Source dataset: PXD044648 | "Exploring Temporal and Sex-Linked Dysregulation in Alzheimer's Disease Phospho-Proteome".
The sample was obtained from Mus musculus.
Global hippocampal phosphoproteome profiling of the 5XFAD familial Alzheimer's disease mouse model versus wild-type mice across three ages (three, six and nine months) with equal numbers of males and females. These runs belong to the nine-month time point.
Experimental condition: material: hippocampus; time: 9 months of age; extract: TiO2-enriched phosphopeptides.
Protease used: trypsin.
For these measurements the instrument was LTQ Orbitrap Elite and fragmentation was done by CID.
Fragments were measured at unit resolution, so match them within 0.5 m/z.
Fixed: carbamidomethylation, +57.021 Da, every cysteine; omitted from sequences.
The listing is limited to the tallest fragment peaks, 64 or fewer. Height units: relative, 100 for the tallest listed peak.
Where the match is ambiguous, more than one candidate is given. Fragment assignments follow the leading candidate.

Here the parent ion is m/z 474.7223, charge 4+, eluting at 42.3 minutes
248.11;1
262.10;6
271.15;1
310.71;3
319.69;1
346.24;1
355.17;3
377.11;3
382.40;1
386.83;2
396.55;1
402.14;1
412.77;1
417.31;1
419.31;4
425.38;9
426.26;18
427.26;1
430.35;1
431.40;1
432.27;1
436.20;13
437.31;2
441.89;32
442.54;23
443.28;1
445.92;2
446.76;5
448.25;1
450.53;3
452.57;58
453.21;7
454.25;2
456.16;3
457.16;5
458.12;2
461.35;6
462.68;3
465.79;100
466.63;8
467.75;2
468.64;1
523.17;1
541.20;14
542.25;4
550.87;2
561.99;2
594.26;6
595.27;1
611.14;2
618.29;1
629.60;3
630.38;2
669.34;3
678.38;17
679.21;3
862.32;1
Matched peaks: 550.87 -> y9²⁺; 678.38 -> y12²⁺ +PAS; 452.57 -> y12³⁺; 456.16 -> y4-H3PO4; 453.21 -> y8-H3PO4²⁺; 436.20 -> b4-H2O; 426.26 -> a4; 541.20 -> b5 or b15³⁺; 437.31 -> b4-H2O 13C
Peptide candidates:
  RLPSSPASPS[Phospho]PKGT[Phospho]PEK (prob. 75%)
  RLPSSPAS[Phospho]PSPKGT[Phospho]PEK (prob. 15%)
  RLPSSPAS[Phospho]PS[Phospho]PKGTPEK (prob. 5%)
Too few site-determining ions to place the modification firmly.
Taxon: Mus musculus; Precursor neutral mass: 1894.860 Da